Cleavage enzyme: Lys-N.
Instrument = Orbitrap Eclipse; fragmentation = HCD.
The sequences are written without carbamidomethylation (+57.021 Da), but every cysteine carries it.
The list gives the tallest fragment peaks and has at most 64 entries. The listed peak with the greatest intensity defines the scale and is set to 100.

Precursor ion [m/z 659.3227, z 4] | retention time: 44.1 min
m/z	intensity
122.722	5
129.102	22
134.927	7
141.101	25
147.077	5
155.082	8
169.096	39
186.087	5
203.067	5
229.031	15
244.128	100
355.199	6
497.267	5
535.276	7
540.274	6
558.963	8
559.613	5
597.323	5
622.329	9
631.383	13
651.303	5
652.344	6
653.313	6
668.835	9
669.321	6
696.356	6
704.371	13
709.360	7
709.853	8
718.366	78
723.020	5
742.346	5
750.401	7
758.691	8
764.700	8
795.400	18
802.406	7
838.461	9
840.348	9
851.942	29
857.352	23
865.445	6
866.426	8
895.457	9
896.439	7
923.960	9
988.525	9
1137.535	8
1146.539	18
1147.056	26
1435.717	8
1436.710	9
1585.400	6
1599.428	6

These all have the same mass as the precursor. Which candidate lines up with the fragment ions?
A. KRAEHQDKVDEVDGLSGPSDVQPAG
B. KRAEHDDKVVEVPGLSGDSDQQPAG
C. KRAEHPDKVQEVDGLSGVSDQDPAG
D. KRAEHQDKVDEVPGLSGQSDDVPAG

D, sequence KRAEHQDKVDEVPGLSGQSDDVPAG. b and y ion matches: 8 for A, 3 for B, 7 for C and 15 for D.

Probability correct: 99%
Labelled peaks:
  141.10 PA-CO internal
  147.08 y2
  155.08 PG internal
  169.10 PA internal
  186.09 GQ internal
  203.07 SD internal
  244.13 y3
  355.20 PGLS internal
  497.27 b8^2
  540.27 PGLSGQ internal
  597.32 b16^3
  668.84 b11^2
  709.36 b12-H2O^2
  709.85 b12-NH3^2
  718.37 b12^2
  750.40 b6
  764.70 b21^3
  795.40 b14^2
  851.94 b15^2
  865.45 b7
  895.46 b16^2
  923.96 b17^2
  1137.54 b21-H2O^2
  1146.54 b21^2
  1435.72 b12
  1436.71 b12 M+1